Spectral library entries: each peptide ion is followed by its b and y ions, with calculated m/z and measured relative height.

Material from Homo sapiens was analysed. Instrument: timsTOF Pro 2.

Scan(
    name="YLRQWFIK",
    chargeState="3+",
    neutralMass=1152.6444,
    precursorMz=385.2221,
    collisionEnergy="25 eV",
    msms=[(260.197, 66, "y2"), (277.155, 54, "b2"), (374.200, 100, "b5(2+)"), (407.265, 41, "y3"), (433.256, 45, "b3"), (439.256, 74, "y6(2+)"), (495.798, 76, "y7(2+)"), (561.314, 79, "b4"), (593.345, 56, "y4")]
)

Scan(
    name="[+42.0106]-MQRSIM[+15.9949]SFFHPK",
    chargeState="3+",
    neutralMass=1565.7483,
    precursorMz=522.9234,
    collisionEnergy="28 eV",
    msms=[(229.613, 10, "b3(2+)"), (244.166, 56, "y2"), (381.224, 45, "y3"), (403.188, 76, "b6(2+)"), (455.218, 62, "y7(2+)"), (458.218, 34, "b3"), (528.293, 10, "y4"), (545.250, 28, "b4"), (633.327, 34, "y10(2+)"), (658.334, 30, "b5"), (675.361, 22, "y5"), (697.356, 100, "y11(2+)"), (762.393, 19, "y6"), (805.370, 5, "b6"), (892.402, 30, "b7"), (909.429, 22, "y7"), (1022.513, 4, "y8"), (1039.470, 30, "b8"), (1186.538, 22, "b9")]
)

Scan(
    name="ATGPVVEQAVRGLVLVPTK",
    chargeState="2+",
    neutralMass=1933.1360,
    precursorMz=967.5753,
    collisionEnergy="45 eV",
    msms=[(345.213, 72, "y3"), (444.282, 78, "y4"), (853.441, 100, "b9"), (952.510, 79, "b10"), (1278.716, 65, "b13"), (1589.937, 15, "b16")]
)

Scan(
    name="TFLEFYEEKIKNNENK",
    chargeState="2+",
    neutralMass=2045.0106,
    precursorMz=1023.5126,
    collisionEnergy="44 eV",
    msms=[(362.207, 100, "b3"), (504.241, 68, "y4"), (618.284, 80, "y5"), (746.379, 78, "y6"), (930.424, 79, "b7"), (1116.601, 82, "y9"), (1408.707, 47, "y11"), (1542.784, 27, "b12")]
)

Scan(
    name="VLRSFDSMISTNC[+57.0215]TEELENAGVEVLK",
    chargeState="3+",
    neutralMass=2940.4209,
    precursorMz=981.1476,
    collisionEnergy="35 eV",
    msms=[(359.265, 62, "y3"), (468.734, 68, "b8(2+)"), (488.308, 75, "y4"), (568.792, 73, "b10(2+)"), (600.827, 66, "y11(2+)"), (619.316, 32, "b11(2+)"), (644.398, 100, "y6"), (665.348, 52, "y12(2+)"), (715.435, 56, "y7"), (756.353, 68, "b13(2+)"), (795.888, 72, "y14(2+)"), (805.420, 28, "b7"), (806.877, 62, "b14(2+)"), (829.478, 52, "y8"), (871.398, 91, "b15(2+)"), (935.919, 49, "b16(2+)"), (936.461, 34, "b8"), (946.949, 51, "y17(2+)"), (958.520, 100, "y9"), (992.461, 41, "b17(2+)"), (1049.545, 32, "b9"), (1056.982, 87, "b18(2+)"), (1071.604, 60, "y10"), (1112.527, 59, "y20(2+)"), (1114.004, 47, "b19(2+)"), (1136.577, 64, "b10"), (1149.522, 26, "b20(2+)"), (1200.647, 18, "y11"), (1227.567, 58, "b22(2+)"), (1292.089, 37, "b23(2+)"), (1341.623, 39, "b24(2+)"), (1351.667, 19, "b12"), (1398.165, 63, "b25(2+)")]
)

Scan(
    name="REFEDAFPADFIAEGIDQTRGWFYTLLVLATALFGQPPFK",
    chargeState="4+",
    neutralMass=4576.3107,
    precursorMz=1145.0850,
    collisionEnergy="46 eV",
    msms=[(337.187, 92, "y6(2+)"), (488.287, 64, "y4"), (673.367, 100, "y6"), (677.289, 69, "b5"), (820.435, 56, "y7"), (933.519, 64, "y8"), (1004.556, 75, "y9"), (1105.604, 31, "y10"), (1176.641, 61, "y11")]
)

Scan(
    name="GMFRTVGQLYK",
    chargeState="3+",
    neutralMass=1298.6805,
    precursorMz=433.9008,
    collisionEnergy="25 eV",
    msms=[(310.176, 46, "y2"), (423.260, 46, "y3"), (482.782, 62, "y8(2+)"), (492.239, 51, "b4"), (556.317, 92, "y9(2+)"), (593.286, 25, "b5"), (608.340, 100, "y5"), (692.355, 57, "b6"), (707.409, 45, "y6"), (749.376, 31, "b7"), (808.456, 23, "y7"), (877.435, 30, "b8")]
)

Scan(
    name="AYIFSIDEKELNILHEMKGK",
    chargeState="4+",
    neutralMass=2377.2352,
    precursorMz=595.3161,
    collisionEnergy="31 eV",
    msms=[(235.108, 48, "b2"), (348.192, 35, "b3"), (365.189, 74, "y6(2+)"), (421.731, 33, "y7(2+)"), (495.260, 4, "b4"), (592.312, 43, "y5"), (656.358, 59, "y11(2+)"), (712.359, 41, "b12(2+)"), (720.406, 56, "y12(2+)"), (729.371, 42, "y6"), (784.927, 61, "y13(2+)"), (842.440, 31, "y14(2+)"), (842.455, 37, "y7"), (898.982, 35, "y15(2+)"), (942.498, 100, "y16(2+)"), (955.539, 22, "y8"), (1016.033, 37, "y17(2+)"), (1069.582, 34, "y9")]
)

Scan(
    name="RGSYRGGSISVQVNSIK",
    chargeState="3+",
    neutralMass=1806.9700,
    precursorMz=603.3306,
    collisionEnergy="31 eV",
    msms=[(260.197, 69, "y2"), (347.229, 42, "y3"), (411.204, 42, "b8(2+)"), (511.262, 6, "b10(2+)"), (560.340, 33, "y5"), (560.797, 66, "b11(2+)"), (620.326, 26, "b5"), (624.826, 100, "b12(2+)"), (674.360, 75, "b13(2+)"), (688.399, 49, "y6"), (731.381, 71, "b14(2+)"), (774.898, 48, "b15(2+)"), (787.467, 34, "y7"), (831.440, 46, "b16(2+)"), (874.499, 60, "y8"), (1188.658, 23, "y12")]
)

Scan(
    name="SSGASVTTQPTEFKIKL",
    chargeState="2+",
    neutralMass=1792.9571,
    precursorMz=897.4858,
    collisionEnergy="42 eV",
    msms=[(373.281, 91, "y3"), (390.162, 100, "b5"), (501.376, 86, "y4"), (590.278, 96, "b7"), (648.444, 89, "y5"), (691.326, 43, "b8"), (819.384, 48, "b9"), (975.587, 80, "y8"), (1204.694, 20, "y10"), (1305.741, 50, "y11"), (1404.810, 76, "y12"), (1534.775, 39, "b15"), (1562.879, 27, "y14")]
)